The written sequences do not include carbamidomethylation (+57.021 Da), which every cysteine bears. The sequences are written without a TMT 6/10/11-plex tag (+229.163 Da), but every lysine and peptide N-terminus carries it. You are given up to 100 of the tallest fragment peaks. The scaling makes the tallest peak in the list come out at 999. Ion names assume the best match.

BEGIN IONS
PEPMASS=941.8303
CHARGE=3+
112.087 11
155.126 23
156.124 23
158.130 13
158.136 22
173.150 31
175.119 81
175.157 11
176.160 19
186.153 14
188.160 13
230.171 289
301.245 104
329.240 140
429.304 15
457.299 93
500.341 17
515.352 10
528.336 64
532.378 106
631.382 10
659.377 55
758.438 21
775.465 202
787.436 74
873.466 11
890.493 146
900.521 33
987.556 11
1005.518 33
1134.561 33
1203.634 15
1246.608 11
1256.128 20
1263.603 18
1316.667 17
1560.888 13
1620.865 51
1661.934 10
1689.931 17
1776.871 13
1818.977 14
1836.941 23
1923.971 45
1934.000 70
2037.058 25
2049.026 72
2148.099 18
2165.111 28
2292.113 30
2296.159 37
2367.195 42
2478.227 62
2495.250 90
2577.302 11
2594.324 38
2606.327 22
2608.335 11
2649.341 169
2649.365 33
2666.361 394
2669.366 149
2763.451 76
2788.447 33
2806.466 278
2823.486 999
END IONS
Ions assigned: 175.12 (y1) | 532.38 (y2) | 775.47 (y4) | 890.49 (y5) | 1005.52 (y6) | 1134.56 (y7) | 1263.60 (y8) | 1620.87 (y9) | 1836.94 (y11) | 1923.97 (y12) | 2037.06 (y13) | 2165.11 (y14) | 2296.16 (y15) | 2367.20 (y16) | 2495.25 (y17) | 329.24 (b1) | 457.30 (b2) | 528.34 (b3) | 659.38 (b4) | 787.44 (b5) | 900.52 (b6) | 987.56 (b7) | 1203.63 (b9) | 1560.89 (b10) | 1689.93 (b11) | 1818.98 (b12) | 1934.00 (b13) | 2049.03 (b14) | 2292.11 (b16) | 2649.37 (b17) | 515.35 (y2-NH3) | 758.44 (y4-NH3) | 873.47 (y5-NH3) | 2148.10 (y14-NH3) | 2478.23 (y17-NH3) | 1316.67 (b17-NH3 2+) | 301.25 (a1) | 429.30 (a2) | 500.34 (a3) | 631.38 (a4) | 1661.93 (a11) | 2823.49 (parent) | 112.09 (Imm-R-NH3) | 230.17 (cleaved tag)
Proposed sequence: VQAMQISSEKEEDDNEKR
Confidence: very strong
Modifications: only the fixed ones
Calculated monoisotopic mass: 2822.4689 Da
Mass error: +0.1 ppm
Protein: Protein CDV3 homolog (CDV3, Q9UKY7)
Observed mass: 2822.469 Da

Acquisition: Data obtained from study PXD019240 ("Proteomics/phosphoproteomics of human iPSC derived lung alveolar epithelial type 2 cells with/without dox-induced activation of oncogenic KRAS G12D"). The biological source of the sample is Homo sapiens. Sample details: strain: iPSC line with NKX2-1 GFP and SFTPC tdTomato reporters; material: iPSC-derived alveolar epithelial type 2 cells; genotype: doxycycline-inducible KRAS G12D in AAVS1; extract: whole proteome; tmt mix: doxycycline vs vehicle. Proteins were proteolysed with trypsin. Data were collected on Q Exactive HF-X. Multiply charged fragments may be listed at their singly charged m/z, since the data were charge-deconvoluted.